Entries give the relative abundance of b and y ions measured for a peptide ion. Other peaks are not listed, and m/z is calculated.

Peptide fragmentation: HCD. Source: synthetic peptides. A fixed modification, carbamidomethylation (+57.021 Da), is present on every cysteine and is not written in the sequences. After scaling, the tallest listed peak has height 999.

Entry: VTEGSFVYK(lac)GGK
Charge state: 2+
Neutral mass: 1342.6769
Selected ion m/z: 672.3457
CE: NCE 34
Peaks
    147.113(96) = y1
    201.123(506) = b2
    204.134(70) = y2
    261.156(468) = y3
    330.166(21) = b3
    387.187(38) = b4
    461.272(605) = y4
    621.288(34) = b6
    624.335(999) = y5
    720.356(19) = b7
    723.404(522) = y6
    870.472(372) = y7
    883.420(19) = b8
    957.504(258) = y8
    1014.525(933) = y9
    1143.568(618) = y10
    1244.616(254) = y11
END

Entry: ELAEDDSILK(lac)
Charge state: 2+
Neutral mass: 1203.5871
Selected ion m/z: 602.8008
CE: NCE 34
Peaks
    219.134(999) = y1
    243.134(97) = b2
    314.171(42) = b3
    332.218(554) = y2
    443.214(21) = b4
    558.241(35) = b5
    760.300(49) = b7
    873.384(11) = b8
END

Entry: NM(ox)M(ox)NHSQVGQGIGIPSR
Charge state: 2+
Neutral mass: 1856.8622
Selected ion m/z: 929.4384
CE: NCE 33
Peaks
    175.119(604) = y1
    262.086(178) = b2
    359.204(999) = y3
    529.309(297) = y5
    699.415(198) = y7
    884.495(731) = y9
    983.563(324) = y10
    1111.622(244) = y11
    1198.654(656) = y12
    1335.713(254) = y13
END

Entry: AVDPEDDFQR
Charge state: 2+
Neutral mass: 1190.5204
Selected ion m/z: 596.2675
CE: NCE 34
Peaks
    171.113(256) = b2
    175.119(147) = y1
    286.140(109) = b3
    303.178(71) = y2
    450.246(179) = y3
    453.701(476) = y7++
    511.215(35) = y8++
    565.273(186) = y4
    627.262(6) = b6
    680.300(352) = y5
    809.342(314) = y6
    889.357(37) = b8
    906.395(999) = y7
    1021.422(327) = y8
END

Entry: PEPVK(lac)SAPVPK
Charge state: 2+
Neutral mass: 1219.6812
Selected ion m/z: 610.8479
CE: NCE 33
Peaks
    147.113(94) = y1
    227.103(450) = b2
    244.166(999) = y2
    256.166(3) = y5++
    312.174(6) = b5++
    324.155(41) = b3
    343.234(16) = y3
    355.690(6) = b6++
    391.208(10) = b7++
    399.740(25) = y7++
    423.224(56) = b4
    439.735(11) = b8++
    440.287(206) = y4
    449.274(52) = y8++
    497.800(810) = y9++
    511.324(88) = y5
    562.322(9) = y10++
    598.356(232) = y6
    623.340(70) = b5
    710.372(31) = b6
    781.409(87) = b7
    798.472(336) = y7
    878.462(26) = b8
    897.540(130) = y8
    977.530(58) = b9
    994.593(929) = y9
    1123.636(54) = y10
END

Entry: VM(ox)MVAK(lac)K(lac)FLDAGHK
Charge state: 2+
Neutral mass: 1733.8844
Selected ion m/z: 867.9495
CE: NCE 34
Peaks
    147.113(260) = y1
    247.111(999) = b2
    284.172(165) = y2
    341.193(175) = y3
    378.152(659) = b3
    412.230(359) = y4
    477.220(117) = b4
    527.257(309) = y5
    548.257(89) = b5
    640.341(161) = y6
    787.410(384) = y7
    987.526(283) = y8
    1187.642(107) = y9
    1258.679(433) = y10
    1357.747(90) = y11
END

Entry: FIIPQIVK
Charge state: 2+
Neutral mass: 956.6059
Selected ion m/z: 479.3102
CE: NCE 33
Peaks
    147.113(53) = y1
    246.181(46) = y2
    261.160(509) = b2
    292.692(56) = y5++
    349.234(14) = y6++
    359.265(147) = y3
    374.244(10) = b3
    471.297(9) = b4
    487.324(59) = y4
    584.377(999) = y5
    599.355(4) = b5
    697.461(587) = y6
    810.545(62) = y7
END

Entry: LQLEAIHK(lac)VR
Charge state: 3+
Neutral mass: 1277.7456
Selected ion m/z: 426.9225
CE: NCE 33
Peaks
    175.119(333) = y1
    242.150(174) = b2
    274.187(157) = y2
    306.185(504) = y4++
    362.727(128) = y5++
    398.245(122) = y6++
    462.767(84) = y7++
    474.303(469) = y3
    519.309(102) = y8++
    611.362(999) = y4
    668.398(67) = b6
    724.446(271) = y5
    795.484(426) = y6
    924.526(331) = y7
    1037.610(22) = y8
END

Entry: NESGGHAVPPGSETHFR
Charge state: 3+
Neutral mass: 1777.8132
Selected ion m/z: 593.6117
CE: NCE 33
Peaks
    175.119(127) = y1
    230.127(15) = y3++
    244.093(130) = b2
    280.651(31) = y4++
    291.617(40) = b6++
    322.187(38) = y2
    327.136(96) = b7++
    331.125(9) = b3
    376.670(51) = b8++
    388.688(54) = y6++
    425.196(19) = b9++
    459.246(73) = y3
    465.725(355) = y8++
    514.251(999) = y9++
    560.294(138) = y4
    582.227(82) = b6
    653.264(275) = b7
    689.337(62) = y5
    752.332(405) = b8
    768.371(32) = y15++
    776.369(92) = y6
    833.390(323) = y7
    849.385(14) = b9
    930.443(560) = y8
    1027.496(605) = y9
    1126.564(50) = y10
    1197.601(37) = y11
END

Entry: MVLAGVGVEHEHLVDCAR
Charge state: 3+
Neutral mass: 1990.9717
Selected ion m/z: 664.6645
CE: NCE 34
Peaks
    175.119(228) = y1
    231.116(999) = b2
    246.156(40) = y2
    344.200(273) = b3
    406.187(483) = y3
    415.237(27) = b4
    435.716(32) = y7++
    472.259(30) = b5
    500.237(26) = y8++
    521.214(207) = y4
    568.767(260) = y9++
    571.327(13) = b6
    620.282(272) = y5
    633.288(171) = y10++
    682.822(80) = y11++
    711.333(650) = y12++
    733.366(286) = y6
    760.867(181) = y13++
    789.378(910) = y14++
    824.897(975) = y15++
    870.425(631) = y7
    873.919(17) = b16++
    881.439(795) = y16++
    930.973(79) = y17++
    999.468(377) = y8
    1136.527(383) = y9
    1265.569(294) = y10
    1364.638(44) = y11
    1421.659(157) = y12
END

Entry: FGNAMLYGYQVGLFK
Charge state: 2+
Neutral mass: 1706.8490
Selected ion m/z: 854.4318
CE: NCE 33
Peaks
    147.113(222) = y1
    205.097(160) = b2
    294.181(368) = y2
    319.140(665) = b3
    390.177(402) = b4
    407.265(77) = y3
    464.287(604) = y4
    521.218(94) = b5
    563.355(385) = y5
    634.302(88) = b6
    691.414(108) = y6
    854.477(171) = y7
    911.499(722) = y8
    1074.562(999) = y9
    1187.646(643) = y10
    1318.686(382) = y11
    1389.724(81) = y12
END

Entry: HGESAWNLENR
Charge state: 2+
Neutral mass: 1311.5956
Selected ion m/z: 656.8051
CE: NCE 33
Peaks
    175.119(261) = y1
    195.088(584) = b2
    289.162(260) = y2
    324.130(178) = b3
    334.643(23) = b6++
    411.162(71) = b4
    418.204(48) = y3
    448.206(19) = b8++
    482.199(109) = b5
    531.289(114) = y4
    645.331(128) = y5
    668.279(62) = b6
    782.322(71) = b7
    831.411(198) = y6
    895.406(99) = b8
    902.448(151) = y7
    989.480(554) = y8
    1024.448(48) = b9
    1118.522(332) = y9
    1138.491(97) = b10
    1175.544(999) = y10
END

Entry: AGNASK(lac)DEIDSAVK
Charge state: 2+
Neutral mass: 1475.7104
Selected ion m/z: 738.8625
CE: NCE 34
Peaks
    129.066(116) = b2
    147.113(267) = y1
    243.109(693) = b3
    246.181(162) = y2
    314.146(234) = b4
    317.218(102) = y3
    401.178(63) = b5
    404.250(370) = y4
    519.277(294) = y5
    538.777(50) = y9++
    582.293(37) = y10++
    601.294(28) = b6
    617.812(20) = y11++
    632.361(182) = y6
    703.344(10) = y13++
    716.321(16) = b7
    761.404(268) = y7
    845.364(10) = b8
    876.431(846) = y8
    1076.547(470) = y9
    1163.579(999) = y10
    1234.616(242) = y11
    1348.659(16) = y12
END